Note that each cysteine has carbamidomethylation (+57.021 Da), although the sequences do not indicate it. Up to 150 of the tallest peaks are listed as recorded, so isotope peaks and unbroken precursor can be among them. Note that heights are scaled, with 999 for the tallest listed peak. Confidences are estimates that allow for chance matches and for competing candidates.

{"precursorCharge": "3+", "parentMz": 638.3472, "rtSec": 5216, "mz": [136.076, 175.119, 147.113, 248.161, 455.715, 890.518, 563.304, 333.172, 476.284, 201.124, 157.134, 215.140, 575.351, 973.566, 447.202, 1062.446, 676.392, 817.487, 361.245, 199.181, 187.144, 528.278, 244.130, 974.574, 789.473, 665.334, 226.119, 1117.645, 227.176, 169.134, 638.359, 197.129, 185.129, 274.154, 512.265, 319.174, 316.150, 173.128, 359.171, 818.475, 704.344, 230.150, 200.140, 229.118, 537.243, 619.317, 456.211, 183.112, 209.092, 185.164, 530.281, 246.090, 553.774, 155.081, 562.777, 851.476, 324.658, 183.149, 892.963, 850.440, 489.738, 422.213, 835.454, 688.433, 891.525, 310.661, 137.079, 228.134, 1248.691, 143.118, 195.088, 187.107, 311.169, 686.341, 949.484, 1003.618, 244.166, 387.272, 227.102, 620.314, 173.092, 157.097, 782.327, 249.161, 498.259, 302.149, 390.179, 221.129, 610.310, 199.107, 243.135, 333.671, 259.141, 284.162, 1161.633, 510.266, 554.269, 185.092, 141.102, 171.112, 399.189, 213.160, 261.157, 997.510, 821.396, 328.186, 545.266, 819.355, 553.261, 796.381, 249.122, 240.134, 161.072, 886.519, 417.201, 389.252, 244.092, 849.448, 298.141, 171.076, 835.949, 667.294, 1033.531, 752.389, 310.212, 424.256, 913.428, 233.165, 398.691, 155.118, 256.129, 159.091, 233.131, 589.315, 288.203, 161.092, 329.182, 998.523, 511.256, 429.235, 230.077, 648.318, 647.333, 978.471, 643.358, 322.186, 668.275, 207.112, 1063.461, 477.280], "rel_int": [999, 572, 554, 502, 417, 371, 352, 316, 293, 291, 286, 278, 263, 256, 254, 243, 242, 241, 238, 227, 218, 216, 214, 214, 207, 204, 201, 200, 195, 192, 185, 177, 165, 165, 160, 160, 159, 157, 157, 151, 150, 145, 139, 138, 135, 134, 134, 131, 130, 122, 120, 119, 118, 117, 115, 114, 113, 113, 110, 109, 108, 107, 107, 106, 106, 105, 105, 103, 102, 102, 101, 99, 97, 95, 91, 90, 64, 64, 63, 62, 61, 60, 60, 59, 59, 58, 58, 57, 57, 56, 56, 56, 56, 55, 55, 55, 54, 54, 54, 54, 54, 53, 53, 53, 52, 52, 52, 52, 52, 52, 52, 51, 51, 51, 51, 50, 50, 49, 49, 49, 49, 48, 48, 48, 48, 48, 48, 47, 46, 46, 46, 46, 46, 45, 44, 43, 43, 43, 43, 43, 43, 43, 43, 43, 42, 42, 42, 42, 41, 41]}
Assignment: KN(+0.98)GGLGHMNITLLSDLTK
Confidence in the match: 0.99
Modifications: deamidation on N2; Formula: C82H141N23O27S; Calculated monoisotopic mass: 1912.0088 Da; Mass error: +5.7 ppm; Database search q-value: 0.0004; Measured neutral mass: 1912.020 Da
Peak annotations: 147.113 [y1]; 171.076 [b4-17(2+)]; 226.119 [b2-18]; 227.102 [b2-17]; 228.134 [int GGL]; 230.077 [int N(+0.98)GG]; 230.150 [y2-18]; 244.130 [b2]; 248.161 [y2]; 256.129 [b6-17(2+)]; 298.141 [int LSD-18]; 311.169 [int NIT-18]; 316.150 [int LSD]; 324.658 [b7-17(2+)]; 329.182 [int NIT]; 333.172 [b7(2+)]; 333.671 [b7(2+) isotope]; 361.245 [y3]; 390.179 [b8-17(2+)]; 398.691 [b8(2+)]; 417.201 [int SDLT]; 429.235 [int LLSD]; 447.202 [b9-17(2+)]; 455.715 [b9(2+)]; 510.266 [b6-18]; 511.256 [b6-17]; 528.278 [b6]; 553.774 [b11-18(2+)]; 554.269 [b11-17(2+)]; 562.777 [b11(2+)]; 563.304 [y5]; 610.310 [b12-18(2+)]; 619.317 [b12(2+)]; 647.333 [b7-18]; 648.318 [b7-17]; 665.334 [b7]; 676.392 [y6]; 789.473 [y7]; 796.381 [b8]; 835.454 [y16(2+)]; 835.949 [y16(2+) isotope]; 890.518 [y8]; 891.525 [y8 isotope]; 892.963 [y17(2+)]; 1003.618 [y9]; 1117.645 [y10]; 1248.691 [y11]

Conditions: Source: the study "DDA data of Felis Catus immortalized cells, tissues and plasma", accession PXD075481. Organism(s): Felis catus. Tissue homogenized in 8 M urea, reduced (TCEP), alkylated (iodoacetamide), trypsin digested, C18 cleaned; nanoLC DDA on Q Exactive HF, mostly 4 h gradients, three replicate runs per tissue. Experimental condition: material: brain tissue; health: healthy. The digest was prepared with trypsin. Mass spectrometer: Q Exactive HF. Fragmentation method: HCD.